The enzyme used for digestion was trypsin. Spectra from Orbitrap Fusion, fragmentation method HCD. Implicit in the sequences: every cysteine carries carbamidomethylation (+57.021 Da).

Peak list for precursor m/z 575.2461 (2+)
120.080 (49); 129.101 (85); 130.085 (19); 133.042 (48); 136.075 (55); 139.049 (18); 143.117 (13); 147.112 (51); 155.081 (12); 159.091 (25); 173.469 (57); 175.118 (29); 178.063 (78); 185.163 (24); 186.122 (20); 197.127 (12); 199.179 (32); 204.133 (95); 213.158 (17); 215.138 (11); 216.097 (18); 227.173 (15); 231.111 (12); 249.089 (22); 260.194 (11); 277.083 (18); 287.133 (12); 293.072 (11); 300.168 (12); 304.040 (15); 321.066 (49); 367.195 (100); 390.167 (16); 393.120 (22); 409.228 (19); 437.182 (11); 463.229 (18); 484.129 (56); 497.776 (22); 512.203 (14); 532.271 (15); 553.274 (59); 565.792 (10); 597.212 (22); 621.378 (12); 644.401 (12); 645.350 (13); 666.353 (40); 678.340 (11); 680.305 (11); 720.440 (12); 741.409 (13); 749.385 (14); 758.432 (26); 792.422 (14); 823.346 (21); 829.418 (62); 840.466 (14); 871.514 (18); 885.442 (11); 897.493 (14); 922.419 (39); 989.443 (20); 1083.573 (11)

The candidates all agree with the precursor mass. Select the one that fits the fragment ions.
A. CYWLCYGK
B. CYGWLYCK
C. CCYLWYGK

C; CCYLWYGK.

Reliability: near certain, 99%
Peak annotations: 129.101 -> y1-H2O; 130.085 -> y1-NH3; 133.042 -> a1; 136.075 -> imm(Y); 147.112 -> y1; 159.091 -> imm(W); 186.122 -> y2-H2O; 204.133 -> y2; 293.072 -> a2; 300.168 -> LW internal; 321.066 -> b2; 367.195 -> y3; 437.182 -> CYL internal; 463.229 -> YLW internal; 484.129 -> b3; 553.274 -> y4; 597.212 -> b4; 666.353 -> y5; 829.418 -> y6; 989.443 -> y7